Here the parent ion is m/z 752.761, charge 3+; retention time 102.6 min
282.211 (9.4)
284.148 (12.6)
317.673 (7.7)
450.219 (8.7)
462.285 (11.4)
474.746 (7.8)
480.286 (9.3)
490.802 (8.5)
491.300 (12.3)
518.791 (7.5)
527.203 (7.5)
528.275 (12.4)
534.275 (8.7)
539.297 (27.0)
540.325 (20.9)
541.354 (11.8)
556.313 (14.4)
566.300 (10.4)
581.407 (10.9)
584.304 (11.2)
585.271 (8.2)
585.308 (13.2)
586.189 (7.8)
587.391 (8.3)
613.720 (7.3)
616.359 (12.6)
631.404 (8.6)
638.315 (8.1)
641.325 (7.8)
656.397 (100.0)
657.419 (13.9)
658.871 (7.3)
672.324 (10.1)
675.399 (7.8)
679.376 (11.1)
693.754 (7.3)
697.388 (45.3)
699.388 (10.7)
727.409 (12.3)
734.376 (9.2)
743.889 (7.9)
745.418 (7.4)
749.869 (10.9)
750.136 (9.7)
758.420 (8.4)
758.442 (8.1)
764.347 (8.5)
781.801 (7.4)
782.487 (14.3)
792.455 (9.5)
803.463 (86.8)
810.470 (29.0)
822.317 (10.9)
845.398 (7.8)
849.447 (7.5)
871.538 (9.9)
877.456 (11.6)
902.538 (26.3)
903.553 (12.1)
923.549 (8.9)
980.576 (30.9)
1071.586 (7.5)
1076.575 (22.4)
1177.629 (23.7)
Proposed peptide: LIN[Deamidated]GGIAGLIGVTC[Propionamide]VFPIDLAK
Chance of being right: 80%
Neutral mass: 2255.261 Da
Labelled peaks:
656.397  y6+
679.376  b8-H2O+
697.388  b8+
792.455  b9-H2O+
803.463  y7+
810.470  b9+
902.538  y8+
923.549  b10+
980.576  b11+
1076.575  y9+
1177.629  y10+

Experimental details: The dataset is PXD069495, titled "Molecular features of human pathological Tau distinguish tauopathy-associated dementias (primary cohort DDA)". Taxon: Homo sapiens. Sample conditions: material: cerebral cortex; clinical group: chronic traumatic encephalopathy; extract: sarkosyl-insoluble fraction. Digestion: trypsin. Analysis was carried out on timsTOF Pro.